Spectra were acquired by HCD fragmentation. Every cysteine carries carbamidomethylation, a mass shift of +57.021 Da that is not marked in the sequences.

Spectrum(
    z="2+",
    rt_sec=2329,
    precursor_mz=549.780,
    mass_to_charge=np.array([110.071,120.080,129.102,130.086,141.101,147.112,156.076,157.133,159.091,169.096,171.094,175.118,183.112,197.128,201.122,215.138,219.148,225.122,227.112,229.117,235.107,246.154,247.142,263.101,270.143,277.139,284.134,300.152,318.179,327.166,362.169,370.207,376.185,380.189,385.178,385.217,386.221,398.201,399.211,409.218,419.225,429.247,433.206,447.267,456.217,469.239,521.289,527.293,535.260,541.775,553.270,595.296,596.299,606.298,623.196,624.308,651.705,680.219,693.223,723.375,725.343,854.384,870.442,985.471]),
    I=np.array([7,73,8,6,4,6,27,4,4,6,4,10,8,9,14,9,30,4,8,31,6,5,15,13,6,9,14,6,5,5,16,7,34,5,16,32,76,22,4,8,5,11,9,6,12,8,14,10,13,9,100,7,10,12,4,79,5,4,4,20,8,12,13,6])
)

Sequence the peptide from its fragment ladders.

A neutral mass of 1097.545 Da follows from the precursor at m/z 549.780 with charge 2+.

The y ions, taken from the C-terminus, build up from water plus a proton (19.018):
y1 156.076: +137.058 = H
y2 227.112: +71.036 = A
y3 284.134: +57.022 = G
y4 385.178: +101.044 = T
y5 456.217: +71.039 = A
y6 553.270: +97.053 = P
y7 624.308: +71.038 = A
y8 723.375: +99.067 = V
y9 870.442: +147.067 = F
y10 985.471: +115.029 = D
Taking the last y ion from MH+ leaves 113.08 = L/I

b series, read from the N-terminus, beginning at a proton (1.007):
b2 229.117: +228.110 = a mass that would fit D + L/I, or E + V, or M + P
b3 376.185: +147.068 = F

The peptide comes out as LDFVAPATGAH, calculated mass 1097.551 Da. The mass differences alone cannot distinguish L from I.

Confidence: 0.99
Ion assignments: 110.071 immonium H | 120.080 immonium F | 141.101 internal AP-28 | 156.076 y1 | 169.096 internal AP | 201.122 a2 | 219.148 internal FV-28 | 227.112 y2 | 229.117 b2 | 235.107 internal DF-28 | 247.142 internal FV | 263.101 internal DF | 270.143 internal PAT | 277.139 y6^2+ | 284.134 y3 | 318.179 internal FVA | 327.166 internal PATG | 362.169 internal DFV | 376.185 b3 | 385.178 y4 | 398.201 internal PATGA | 433.206 internal DFVA | 456.217 y5 | 535.260 y6-18 | 553.270 y6 | 606.298 y7-18 | 624.308 y7 | 723.375 y8 | 870.442 y9 | 985.471 y10